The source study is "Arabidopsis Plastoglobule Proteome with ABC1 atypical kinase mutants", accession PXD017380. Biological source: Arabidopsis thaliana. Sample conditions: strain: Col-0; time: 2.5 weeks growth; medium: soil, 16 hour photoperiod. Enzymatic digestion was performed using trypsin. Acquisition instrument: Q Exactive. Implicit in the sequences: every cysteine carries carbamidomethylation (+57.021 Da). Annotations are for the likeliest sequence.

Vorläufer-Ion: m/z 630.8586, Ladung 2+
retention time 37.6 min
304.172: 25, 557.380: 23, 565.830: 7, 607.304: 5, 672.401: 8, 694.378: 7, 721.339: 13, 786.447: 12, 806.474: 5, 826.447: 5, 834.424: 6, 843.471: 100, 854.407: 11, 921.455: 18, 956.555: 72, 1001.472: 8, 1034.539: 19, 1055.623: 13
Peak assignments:
- y6, 721.339
- y7, 834.424
- y8, 921.455
- y9, 1034.539
Assignment: ILLSLNFGNNR
Certainty: 50%
Lower-ranked matches: LLLSLNFGNNR [50%]
The sequence fits with Ile and with Leu.
Likely also present: GFVLGNDGVLLR, 2+, precursor 630.36. Ions: y5 557.380, y6 672.401, y7 786.447, y8 843.471, y9 956.555, y10 1055.623